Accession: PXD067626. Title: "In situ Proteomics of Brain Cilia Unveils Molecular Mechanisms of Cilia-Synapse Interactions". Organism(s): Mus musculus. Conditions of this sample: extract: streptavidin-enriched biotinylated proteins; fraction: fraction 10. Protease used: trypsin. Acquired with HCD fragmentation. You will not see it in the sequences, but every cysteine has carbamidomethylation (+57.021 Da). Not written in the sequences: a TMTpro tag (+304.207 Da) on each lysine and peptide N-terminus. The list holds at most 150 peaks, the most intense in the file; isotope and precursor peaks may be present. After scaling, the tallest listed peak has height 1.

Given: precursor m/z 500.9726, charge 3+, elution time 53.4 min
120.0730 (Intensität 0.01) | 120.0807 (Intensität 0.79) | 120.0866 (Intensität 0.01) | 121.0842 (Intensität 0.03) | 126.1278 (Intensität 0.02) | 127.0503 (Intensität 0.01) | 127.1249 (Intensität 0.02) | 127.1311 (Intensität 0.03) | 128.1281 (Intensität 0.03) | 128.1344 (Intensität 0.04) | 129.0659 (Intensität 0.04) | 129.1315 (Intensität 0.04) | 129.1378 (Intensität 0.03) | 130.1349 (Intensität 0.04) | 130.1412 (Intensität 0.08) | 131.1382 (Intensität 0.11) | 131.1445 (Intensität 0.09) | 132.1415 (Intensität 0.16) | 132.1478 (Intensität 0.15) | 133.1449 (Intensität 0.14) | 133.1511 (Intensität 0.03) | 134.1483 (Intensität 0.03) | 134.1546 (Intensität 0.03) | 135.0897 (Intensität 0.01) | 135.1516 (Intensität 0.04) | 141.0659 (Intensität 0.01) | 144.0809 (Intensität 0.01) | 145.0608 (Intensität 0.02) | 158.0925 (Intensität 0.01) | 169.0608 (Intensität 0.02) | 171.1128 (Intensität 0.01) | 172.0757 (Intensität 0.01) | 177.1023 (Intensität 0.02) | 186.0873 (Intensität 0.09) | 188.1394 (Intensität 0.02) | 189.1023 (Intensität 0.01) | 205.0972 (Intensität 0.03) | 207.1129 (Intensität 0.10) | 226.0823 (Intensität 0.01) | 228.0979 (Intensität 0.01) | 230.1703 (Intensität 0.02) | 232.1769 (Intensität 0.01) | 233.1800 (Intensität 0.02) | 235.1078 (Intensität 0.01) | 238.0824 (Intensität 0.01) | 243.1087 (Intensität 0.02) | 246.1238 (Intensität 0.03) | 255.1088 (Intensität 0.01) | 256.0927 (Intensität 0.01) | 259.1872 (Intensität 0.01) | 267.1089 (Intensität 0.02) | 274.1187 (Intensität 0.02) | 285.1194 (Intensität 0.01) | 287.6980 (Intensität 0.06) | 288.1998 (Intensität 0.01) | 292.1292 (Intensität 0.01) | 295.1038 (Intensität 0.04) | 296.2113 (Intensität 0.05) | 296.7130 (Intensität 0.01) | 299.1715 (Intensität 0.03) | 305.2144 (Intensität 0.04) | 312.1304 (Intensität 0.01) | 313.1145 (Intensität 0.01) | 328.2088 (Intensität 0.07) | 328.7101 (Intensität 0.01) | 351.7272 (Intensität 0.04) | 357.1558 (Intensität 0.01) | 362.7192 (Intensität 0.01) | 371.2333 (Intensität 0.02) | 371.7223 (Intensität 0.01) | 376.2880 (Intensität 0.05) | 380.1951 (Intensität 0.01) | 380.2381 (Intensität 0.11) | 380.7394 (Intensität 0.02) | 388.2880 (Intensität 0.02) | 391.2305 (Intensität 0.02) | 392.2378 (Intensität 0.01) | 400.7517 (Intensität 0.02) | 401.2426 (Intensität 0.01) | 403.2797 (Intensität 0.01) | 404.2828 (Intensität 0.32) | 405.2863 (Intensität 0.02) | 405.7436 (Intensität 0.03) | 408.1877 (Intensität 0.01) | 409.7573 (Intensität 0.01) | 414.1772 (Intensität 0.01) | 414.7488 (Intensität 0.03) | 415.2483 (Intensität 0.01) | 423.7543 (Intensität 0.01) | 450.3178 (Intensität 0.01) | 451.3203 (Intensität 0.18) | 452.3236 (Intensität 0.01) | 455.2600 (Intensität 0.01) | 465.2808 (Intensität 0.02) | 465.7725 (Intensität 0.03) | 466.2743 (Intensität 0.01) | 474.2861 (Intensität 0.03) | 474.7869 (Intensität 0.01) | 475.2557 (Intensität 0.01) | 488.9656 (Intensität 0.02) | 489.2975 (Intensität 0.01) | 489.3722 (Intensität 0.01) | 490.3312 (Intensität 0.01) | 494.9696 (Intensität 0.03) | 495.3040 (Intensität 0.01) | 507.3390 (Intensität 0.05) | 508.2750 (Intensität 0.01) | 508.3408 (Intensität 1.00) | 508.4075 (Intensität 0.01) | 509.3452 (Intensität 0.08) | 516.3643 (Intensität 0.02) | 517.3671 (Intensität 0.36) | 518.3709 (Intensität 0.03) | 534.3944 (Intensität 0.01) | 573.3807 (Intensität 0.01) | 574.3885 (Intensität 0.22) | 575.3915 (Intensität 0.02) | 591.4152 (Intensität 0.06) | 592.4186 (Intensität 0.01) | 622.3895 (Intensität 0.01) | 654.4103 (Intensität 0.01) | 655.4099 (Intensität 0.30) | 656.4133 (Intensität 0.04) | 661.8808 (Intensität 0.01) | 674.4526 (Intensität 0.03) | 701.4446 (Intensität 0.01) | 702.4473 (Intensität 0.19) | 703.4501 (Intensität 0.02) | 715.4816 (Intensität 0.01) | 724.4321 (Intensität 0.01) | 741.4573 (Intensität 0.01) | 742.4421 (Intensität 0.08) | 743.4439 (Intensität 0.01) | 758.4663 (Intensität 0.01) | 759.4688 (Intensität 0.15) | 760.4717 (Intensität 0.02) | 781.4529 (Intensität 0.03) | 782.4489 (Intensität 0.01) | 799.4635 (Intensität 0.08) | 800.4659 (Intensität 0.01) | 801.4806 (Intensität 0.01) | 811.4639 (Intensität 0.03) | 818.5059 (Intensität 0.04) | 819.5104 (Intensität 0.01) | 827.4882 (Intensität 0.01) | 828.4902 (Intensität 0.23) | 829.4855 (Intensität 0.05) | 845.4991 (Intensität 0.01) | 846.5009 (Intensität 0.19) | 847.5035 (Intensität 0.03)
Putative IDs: {"VLGQGSFGK": "near certain, 99%"}
Modifications: only the fixed ones
Share of listed intensity explained: 83%
Residues whose order the peaks leave open: none
Fragment annotation:
120.08 Imm-F
121.08 Imm-F M+1
126.13 reporter
127.05 int. GS-18
127.12 reporter
127.13 reporter
128.13 reporter
128.13 reporter
129.13 reporter
129.14 reporter
130.13 reporter
130.14 reporter
131.14 reporter
131.14 reporter
132.14 reporter
132.15 reporter
133.14 reporter
133.15 reporter
134.15 reporter
134.15 reporter
135.15 reporter
145.06 int. GS
158.09 int. GQ-28
171.11 int. LG
177.10 int. FG-28
186.09 int. GQ
205.10 int. FG
207.11 int. SF-28
235.11 int. SF
243.11 int. GQG
274.12 int. GSF-18
292.13 int. GSF
299.17 int. LGQ
305.21 intact tag
328.21 y3^2
328.71 y3^2 M+1
362.72 y4-18^2
371.72 y4^2
376.29 a1
391.23 y5-18^2
404.28 b1
405.29 b1 M+1
451.32 y1
452.32 y1 M+1
455.26 y6-18^2
489.37 a2
490.33 y2-18
494.97 p-18^3
495.30 p-18^3 M+1
508.34 y2
509.35 y2 M+1
517.37 b2
518.37 b2 M+1
574.39 b3
575.39 b3 M+1
655.41 y3
656.41 y3 M+1
674.45 a4
702.45 b4
703.45 b4 M+1
724.43 y4-18
741.46 b5-18
742.44 y4
743.44 y4 M+1
759.47 b5
760.47 b5 M+1
781.45 y5-18
799.46 y5
800.47 y5 M+1
818.51 a6
819.51 a6 M+1
828.49 b6-18
846.50 b6
847.50 b6 M+1